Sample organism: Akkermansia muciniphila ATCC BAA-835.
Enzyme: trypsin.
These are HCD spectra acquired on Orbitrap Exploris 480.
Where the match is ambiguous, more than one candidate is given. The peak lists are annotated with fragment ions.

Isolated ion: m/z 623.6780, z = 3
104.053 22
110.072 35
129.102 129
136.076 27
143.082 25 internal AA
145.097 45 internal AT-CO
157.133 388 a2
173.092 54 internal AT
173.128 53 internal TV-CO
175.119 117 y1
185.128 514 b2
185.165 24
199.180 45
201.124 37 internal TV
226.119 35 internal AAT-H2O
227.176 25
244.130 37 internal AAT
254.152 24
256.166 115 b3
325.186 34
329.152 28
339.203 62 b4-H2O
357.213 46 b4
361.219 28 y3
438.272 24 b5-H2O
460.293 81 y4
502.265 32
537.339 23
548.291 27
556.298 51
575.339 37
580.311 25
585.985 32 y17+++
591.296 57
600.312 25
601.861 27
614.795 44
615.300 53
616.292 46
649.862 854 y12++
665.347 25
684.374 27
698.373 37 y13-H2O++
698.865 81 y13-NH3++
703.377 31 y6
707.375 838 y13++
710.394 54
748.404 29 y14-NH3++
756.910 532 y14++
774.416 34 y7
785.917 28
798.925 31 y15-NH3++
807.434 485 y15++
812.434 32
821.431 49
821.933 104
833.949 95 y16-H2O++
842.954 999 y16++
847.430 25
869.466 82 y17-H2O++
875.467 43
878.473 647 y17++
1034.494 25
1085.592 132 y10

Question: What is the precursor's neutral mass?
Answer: 1868.012 Da. Working: subtract the proton mass 1.00728 from the m/z, then multiply by 3.

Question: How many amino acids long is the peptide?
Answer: The peptide has 18 residues.

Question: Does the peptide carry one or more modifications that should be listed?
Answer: Yes, the peptide is modified: deamidation on N6.

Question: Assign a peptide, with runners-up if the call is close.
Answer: IAATVN(deam)GRPITANEVSVR [near certain]